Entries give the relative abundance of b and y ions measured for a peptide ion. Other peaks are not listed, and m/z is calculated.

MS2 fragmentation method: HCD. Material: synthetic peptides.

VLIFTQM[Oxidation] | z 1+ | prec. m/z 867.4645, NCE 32
166.053,39 = y1
213.160,100 = b2
294.112,55 = y2
326.244,58 = b3
395.159,62 = y3
473.312,9 = b4
542.228,37 = y4

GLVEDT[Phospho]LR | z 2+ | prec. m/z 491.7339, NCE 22
171.113,38 = b2
175.119,8 = y1
270.181,29 = b3
288.203,8 = y2
357.147,1 = y5++
399.224,8 = b4
406.681,100 = y6++
463.223,8 = y7++
469.217,5 = y3
514.251,2 = b5
584.244,34 = y4
695.265,35 = b6
713.287,85 = y5
808.349,1 = b7
812.355,90 = y6

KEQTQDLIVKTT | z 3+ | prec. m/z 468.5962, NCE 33
120.066,11 = y1
221.113,10 = y2
224.642,4 = y4++
258.145,10 = b2
281.184,8 = y5++
308.158,4 = b5++
349.208,61 = y3
365.672,11 = b6++
386.203,18 = b3
448.277,76 = y4
459.269,4 = y8++
487.251,18 = b4
561.361,39 = y5
615.310,10 = b5
674.445,6 = y6
730.337,100 = b6
789.472,6 = y7
843.421,22 = b7

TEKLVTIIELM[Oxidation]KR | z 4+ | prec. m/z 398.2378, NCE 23
175.119,2 = y1
231.098,6 = b2
269.158,3 = y6+++
282.170,5 = y4++
286.176,5 = b5++
303.214,2 = y2
306.853,6 = y7+++
336.700,7 = b6++
340.535,10 = y8+++
346.692,10 = y5++
359.193,5 = b3
373.558,1 = y9+++
403.234,100 = y6++
450.249,3 = y3
453.951,13 = y11+++
459.776,56 = y7++
472.277,17 = b4
496.965,9 = y12+++
510.300,70 = y8++
559.834,5 = y9++
563.333,8 = y4
571.345,10 = b5
616.376,4 = y10++
672.393,8 = b6
692.376,11 = y5
785.477,1 = b7
805.460,8 = y6

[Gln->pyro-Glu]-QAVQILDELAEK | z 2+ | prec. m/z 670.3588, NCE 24
147.113,8 = y1
276.155,10 = y2
282.145,25 = b3
347.193,15 = y3
409.219,3 = y7++
410.203,82 = b4
460.277,8 = y4
523.287,64 = b5
529.790,24 = y9++
579.324,11 = y10++
589.319,11 = y5
636.372,15 = b6
704.346,54 = y6
751.398,2 = b7
817.430,100 = y7
880.441,5 = b8
930.514,47 = y8
993.525,3 = b9
1058.573,9 = y9
1064.562,2 = b10

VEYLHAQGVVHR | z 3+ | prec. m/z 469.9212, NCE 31
175.119,31 = y1
206.127,3 = y3++
229.118,31 = b2
284.172,1 = y5++
312.178,11 = y2
321.666,1 = b5++
383.720,2 = y7++
392.182,3 = b3
411.246,19 = y3
452.249,100 = y8++
508.791,25 = y9++
510.315,3 = y4
567.336,25 = y5
590.323,62 = y10++
654.844,52 = y11++
695.395,27 = y6
713.362,1 = b6
766.432,40 = y7
898.442,2 = b8
903.491,13 = y8
1016.575,2 = y9

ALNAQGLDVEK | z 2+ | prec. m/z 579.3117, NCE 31
147.113,36 = y1
185.128,62 = b2
276.155,17 = y2
299.171,52 = b3
370.208,22 = b4
375.224,20 = y3
394.711,5 = y7++
487.251,5 = y9++
490.251,21 = y4
498.267,3 = b5
603.335,10 = y5
660.356,100 = y6
788.415,40 = y7
859.452,57 = y8
973.495,89 = y9

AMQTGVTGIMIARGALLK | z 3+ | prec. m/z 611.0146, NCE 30
147.113,22 = y1
203.085,22 = b2
260.197,15 = y2
331.143,11 = b3
373.281,3 = y3
432.191,3 = b4
486.805,6 = y9++
543.347,2 = y10++
571.858,37 = y11++
622.381,76 = y12++
657.441,3 = y6
671.916,14 = y13++
700.426,72 = y14++
728.478,13 = y7
750.950,100 = y15++
814.979,42 = y16++
841.562,12 = y8
972.602,29 = y9
1085.686,5 = y10
1142.708,13 = y11
1243.755,15 = y12

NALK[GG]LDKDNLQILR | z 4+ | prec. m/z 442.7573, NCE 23
175.119,8 = y1
186.087,14 = b2
201.147,4 = y3++
265.176,6 = y4++
288.203,34 = y2
299.171,4 = b3
321.719,8 = y5++
378.740,1 = y6++
401.287,100 = y3
413.895,6 = b10+++
436.253,2 = y7++
456.581,3 = b11+++
490.619,5 = y11+++
506.775,3 = b8++
528.314,34 = y12+++
529.346,58 = y4
531.970,2 = b13+++
551.993,24 = y13+++
557.814,2 = y9++
563.796,5 = b9++
620.338,7 = b10++
642.430,3 = y5
684.367,3 = b11++
735.425,1 = y11++

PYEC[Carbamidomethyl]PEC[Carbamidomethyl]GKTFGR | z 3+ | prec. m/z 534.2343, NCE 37
175.119,28 = y1
232.140,15 = y2
261.123,32 = b2
333.190,2 = y6++
379.209,24 = y3
390.166,18 = b3
413.205,20 = y7++
477.727,11 = y8++
480.257,58 = y4
526.253,85 = y9++
550.197,22 = b4
606.268,34 = y10++
608.352,14 = y5
647.249,3 = b5
665.373,57 = y6
670.790,6 = y11++
752.321,7 = y12++
776.292,2 = b6
825.404,65 = y7
954.446,29 = y8
1051.499,100 = y9
1211.530,15 = y10

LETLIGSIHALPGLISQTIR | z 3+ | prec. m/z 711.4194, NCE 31
175.119,6 = y1
243.134,40 = b2
288.203,2 = y2
344.182,23 = b3
389.251,2 = y3
457.266,8 = b4
482.777,1 = b9++
492.795,17 = y9++
517.309,4 = y4
518.295,2 = b10++
549.338,2 = y10++
570.350,1 = b5
604.341,22 = y5
653.385,12 = y12++
709.928,1 = y13++
717.425,13 = y6
753.444,2 = y14++
781.954,18 = y15++
830.509,5 = y7
838.496,26 = y16++
887.531,12 = y8
895.038,10 = y17++
945.562,35 = y18++
964.546,1 = b9
984.584,100 = y9
1010.083,5 = y19++
1035.583,6 = b10
1097.668,18 = y10
1148.667,7 = b11
1168.705,17 = y11
1305.764,11 = y12
1415.826,1 = b14
1562.901,1 = y15

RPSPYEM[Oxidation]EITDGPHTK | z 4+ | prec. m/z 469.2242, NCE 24
147.113,5 = y1
219.627,11 = b4++
248.160,11 = y2
254.161,93 = b2
270.150,33 = y5++
301.158,6 = b5++
327.664,5 = y6++
341.193,60 = b3
365.680,21 = b6++
378.188,44 = y7++
382.182,39 = y10+++
385.219,4 = y3
425.196,16 = y11+++
434.730,43 = y8++
438.246,23 = b4
439.197,30 = b7++
482.272,7 = y4
499.251,44 = y9++
503.719,17 = b8++
511.901,8 = y13+++
539.294,38 = y5
540.912,12 = y14+++
560.261,3 = b9++
572.769,95 = y10++
573.263,50 = y15+++
576.595,1 = b15+++
601.309,100 = b5
610.784,2 = b10++
637.290,46 = y11++
654.321,30 = y6
718.822,14 = y12++
730.352,56 = b6
755.368,61 = y7
767.348,3 = y13++
868.452,12 = y8
877.387,6 = b7
997.495,5 = y9
1006.430,8 = b8

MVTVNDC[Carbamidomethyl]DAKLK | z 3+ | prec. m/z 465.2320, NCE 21
147.113,1 = y1
231.116,14 = b2
332.164,2 = b3
367.697,1 = y6++
482.232,9 = y8++
531.766,7 = y9++
574.356,1 = y5
582.290,100 = y10++
631.824,28 = y11++
734.387,2 = y6
849.413,1 = y7
963.456,7 = y8